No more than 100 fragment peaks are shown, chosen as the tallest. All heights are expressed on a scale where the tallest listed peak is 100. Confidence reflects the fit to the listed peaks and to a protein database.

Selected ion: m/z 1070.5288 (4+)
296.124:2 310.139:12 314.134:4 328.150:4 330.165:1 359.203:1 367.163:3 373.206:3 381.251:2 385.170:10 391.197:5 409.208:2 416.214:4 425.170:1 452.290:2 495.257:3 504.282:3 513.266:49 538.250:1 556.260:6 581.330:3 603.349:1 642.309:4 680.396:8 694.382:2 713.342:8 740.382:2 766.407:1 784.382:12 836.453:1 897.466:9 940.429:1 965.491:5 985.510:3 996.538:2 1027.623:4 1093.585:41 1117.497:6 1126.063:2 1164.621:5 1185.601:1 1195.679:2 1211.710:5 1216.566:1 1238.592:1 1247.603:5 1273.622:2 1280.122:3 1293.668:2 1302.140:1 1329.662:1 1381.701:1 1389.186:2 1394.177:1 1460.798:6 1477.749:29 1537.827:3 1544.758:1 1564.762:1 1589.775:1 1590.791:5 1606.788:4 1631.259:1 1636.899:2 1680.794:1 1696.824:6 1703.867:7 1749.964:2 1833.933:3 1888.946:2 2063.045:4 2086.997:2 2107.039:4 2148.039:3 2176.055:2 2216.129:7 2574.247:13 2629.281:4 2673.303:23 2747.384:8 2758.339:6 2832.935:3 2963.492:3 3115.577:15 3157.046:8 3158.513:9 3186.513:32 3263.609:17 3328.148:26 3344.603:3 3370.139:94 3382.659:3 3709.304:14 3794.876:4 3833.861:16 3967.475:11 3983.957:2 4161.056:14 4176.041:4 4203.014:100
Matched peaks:
y4 416.214
y5 513.266
y6 642.309
y7 713.342
y8 784.382
y9 897.466
y10 996.538
y11 1093.585
y12 1164.621
y13 1293.668
y15 1477.749
y16 1606.788
b8 985.510
b13 1590.791
b14 1703.867
b16 1888.946
b19 2176.055
b23 2574.247
b24 2673.303
b29 3186.513
b31 3382.659
y5-H2O 495.257
y16-NH3 1589.775
b18-H2O 2086.997
a29 3158.513
EPS-H2O internal 296.124
PET-H2O internal 310.139
EPS internal 314.134
PET internal 328.150
LES internal 330.165
PPGD internal 367.163
APVL internal 381.251
PSEA internal 385.170
YVQ internal 391.197
PETVE internal 556.260
PVLAAE internal 581.330
Candidates, best first:
* RDLESLRDYVQSQLQGSEAAPETVEPSEAPVLAAEPPGDK (prob. 0.90)
Modifications: none; Precursor error: -1.6 ppm; Backbone bonds with an ion: 18 of 39; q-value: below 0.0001; Species: Rattus norvegicus; Neutral mass: 4278.086 Da; Order taken from the database: R1-D8, Y9-Q13, Q15-G16, S17-A19, A20-T23, P26-S27, P37-K40

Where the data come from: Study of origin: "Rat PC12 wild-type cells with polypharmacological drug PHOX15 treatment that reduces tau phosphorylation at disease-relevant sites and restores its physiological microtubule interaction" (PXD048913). The material is from Rattus norvegicus. Protein cleavage by trypsin. The data come from Q Exactive.